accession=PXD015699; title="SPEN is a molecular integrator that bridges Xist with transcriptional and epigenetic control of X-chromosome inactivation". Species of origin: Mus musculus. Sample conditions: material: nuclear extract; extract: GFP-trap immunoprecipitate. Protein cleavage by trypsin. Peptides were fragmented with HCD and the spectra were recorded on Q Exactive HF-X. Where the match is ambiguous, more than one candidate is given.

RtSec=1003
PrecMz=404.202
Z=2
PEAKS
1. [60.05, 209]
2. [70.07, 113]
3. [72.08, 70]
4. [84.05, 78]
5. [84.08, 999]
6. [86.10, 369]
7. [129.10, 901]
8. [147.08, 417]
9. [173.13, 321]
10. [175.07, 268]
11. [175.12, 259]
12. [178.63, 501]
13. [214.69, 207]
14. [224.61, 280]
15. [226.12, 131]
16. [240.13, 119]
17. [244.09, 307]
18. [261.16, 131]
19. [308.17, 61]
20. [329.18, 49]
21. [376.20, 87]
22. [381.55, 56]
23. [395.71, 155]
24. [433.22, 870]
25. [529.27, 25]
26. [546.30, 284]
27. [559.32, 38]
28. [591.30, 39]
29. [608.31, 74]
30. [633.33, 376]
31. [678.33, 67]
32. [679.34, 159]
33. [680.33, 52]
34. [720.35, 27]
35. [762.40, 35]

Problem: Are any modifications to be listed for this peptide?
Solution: No modification to report.

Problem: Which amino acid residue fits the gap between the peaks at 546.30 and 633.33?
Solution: The gap amounts to 87.03; the matching residue is serine (S) at residue mass 87.03.

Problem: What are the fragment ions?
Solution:
mz,ion
175.12,y(1) +R
376.20,y(3) +SN
433.22,y(4) +G
546.30,y(5) +L
633.33,y(6) +S
175.07,b(2) +SS
529.27,y(5)-NH3
308.17,y(6)-H2O^2
244.09,b(3)-H2O
60.05,a(1)
147.08,a(2)
86.10,imm L/I

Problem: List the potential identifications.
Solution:
1) SSSLGSNR - 99%

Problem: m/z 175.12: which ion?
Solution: That's y(1) at m/z 175.12, in other words the last residue (R), charge 1+.

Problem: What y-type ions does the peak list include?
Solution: y1, y3, y4, y5 and y6.

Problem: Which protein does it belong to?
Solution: Zinc finger CCCH domain-containing protein 13 (Zc3h13, E9Q784), residues 1254 to 1261.

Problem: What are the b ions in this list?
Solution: b2.